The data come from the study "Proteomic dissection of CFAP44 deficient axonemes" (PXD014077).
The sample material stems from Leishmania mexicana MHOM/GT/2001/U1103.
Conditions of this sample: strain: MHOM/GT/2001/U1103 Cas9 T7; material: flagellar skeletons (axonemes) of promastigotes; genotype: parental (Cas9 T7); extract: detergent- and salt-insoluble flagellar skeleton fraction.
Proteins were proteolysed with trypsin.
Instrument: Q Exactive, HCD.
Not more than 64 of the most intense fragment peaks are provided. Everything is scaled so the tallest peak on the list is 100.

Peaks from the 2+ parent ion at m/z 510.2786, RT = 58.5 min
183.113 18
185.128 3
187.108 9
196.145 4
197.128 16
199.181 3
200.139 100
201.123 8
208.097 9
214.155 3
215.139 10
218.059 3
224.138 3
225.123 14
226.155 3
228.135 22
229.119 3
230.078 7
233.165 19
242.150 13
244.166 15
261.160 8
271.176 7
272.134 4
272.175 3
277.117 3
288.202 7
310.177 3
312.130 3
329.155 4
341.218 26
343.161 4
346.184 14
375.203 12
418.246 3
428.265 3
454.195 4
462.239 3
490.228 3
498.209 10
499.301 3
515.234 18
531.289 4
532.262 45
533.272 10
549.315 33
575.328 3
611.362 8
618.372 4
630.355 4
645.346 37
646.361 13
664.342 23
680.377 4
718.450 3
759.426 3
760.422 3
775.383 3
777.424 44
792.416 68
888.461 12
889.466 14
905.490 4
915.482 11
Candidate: NIFIWGNR, probability 0.90
Modified residues: none | Elemental formula: C48H70N14O11 | Theoretical neutral mass: 1018.5348 Da | Matched intensity: 46% | Protein's organism: Leishmania mexicana | Precursor neutral mass: 1018.543 Da
Matched peaks: [(346.184, "y3+"), (532.262, "y4+"), (645.346, "y5+"), (792.416, "y6+"), (905.490, "y7+"), (228.135, "b2+"), (375.203, "b3+"), (272.134, "y2-NH3+"), (329.155, "y3-NH3+"), (515.234, "y4-NH3+"), (775.383, "y6-NH3+"), (200.139, "a2+"), (233.165, "int. IF-CO"), (261.160, "int. IF")]